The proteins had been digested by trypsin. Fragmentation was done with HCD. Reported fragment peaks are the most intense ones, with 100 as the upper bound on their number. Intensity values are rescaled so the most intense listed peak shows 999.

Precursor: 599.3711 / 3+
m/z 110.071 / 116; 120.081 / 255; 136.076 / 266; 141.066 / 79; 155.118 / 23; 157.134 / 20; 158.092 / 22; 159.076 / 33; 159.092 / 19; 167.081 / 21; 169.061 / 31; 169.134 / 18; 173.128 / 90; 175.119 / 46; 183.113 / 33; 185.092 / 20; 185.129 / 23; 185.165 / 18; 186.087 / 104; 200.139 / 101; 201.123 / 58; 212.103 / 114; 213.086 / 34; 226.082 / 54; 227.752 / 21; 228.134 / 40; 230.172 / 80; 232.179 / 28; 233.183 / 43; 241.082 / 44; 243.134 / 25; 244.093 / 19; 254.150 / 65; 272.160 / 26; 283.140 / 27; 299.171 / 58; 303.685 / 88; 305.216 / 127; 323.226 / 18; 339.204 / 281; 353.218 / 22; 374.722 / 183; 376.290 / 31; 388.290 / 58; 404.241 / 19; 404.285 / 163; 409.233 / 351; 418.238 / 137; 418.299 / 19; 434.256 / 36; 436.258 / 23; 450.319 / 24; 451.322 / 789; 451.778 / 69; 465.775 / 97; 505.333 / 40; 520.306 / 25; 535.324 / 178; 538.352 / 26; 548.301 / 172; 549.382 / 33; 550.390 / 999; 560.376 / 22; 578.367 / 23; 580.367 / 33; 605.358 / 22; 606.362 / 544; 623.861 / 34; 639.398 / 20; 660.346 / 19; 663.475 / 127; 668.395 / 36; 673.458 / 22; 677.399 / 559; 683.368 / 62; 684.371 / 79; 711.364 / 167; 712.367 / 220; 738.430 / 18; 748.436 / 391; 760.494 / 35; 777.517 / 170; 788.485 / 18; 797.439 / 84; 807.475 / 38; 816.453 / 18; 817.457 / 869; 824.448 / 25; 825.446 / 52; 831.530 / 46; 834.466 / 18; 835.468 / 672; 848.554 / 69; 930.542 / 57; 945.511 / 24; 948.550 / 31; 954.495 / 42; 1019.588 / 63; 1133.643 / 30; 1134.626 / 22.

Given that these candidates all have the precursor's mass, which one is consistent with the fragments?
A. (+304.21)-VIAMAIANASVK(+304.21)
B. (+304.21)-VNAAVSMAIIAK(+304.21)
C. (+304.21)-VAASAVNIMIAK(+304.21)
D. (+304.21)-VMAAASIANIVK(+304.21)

D - (+304.21)-VMAAASIANIVK(+304.21). The number of matched b and y ions is 3 for A, 2 for B, 2 for C and 14 for D.

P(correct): 99%
Matched peaks:
451.322 y1
550.390 y2
663.475 y3
777.517 y4
848.554 y5
404.285 b1
535.324 b2
606.362 b3
677.399 b4
748.436 b5
835.468 b6
948.550 b7
1019.588 b8
1133.643 b9
760.494 y4-NH3
831.530 y5-NH3
817.457 b6-H2O
930.542 b7-H2O
376.290 a1
578.367 a3
807.475 a6
141.066 AS-H2O internal
157.134 IA-CO internal
158.092 AN-CO internal
159.076 AS internal
173.128 SI-CO internal
183.113 SI-H2O internal
185.129 IA internal
186.087 AN internal
200.139 NI-CO internal
201.123 SI internal
228.134 NI internal
254.150 ASI-H2O internal
272.160 ASI internal
299.171 IAN internal
305.216 whole tag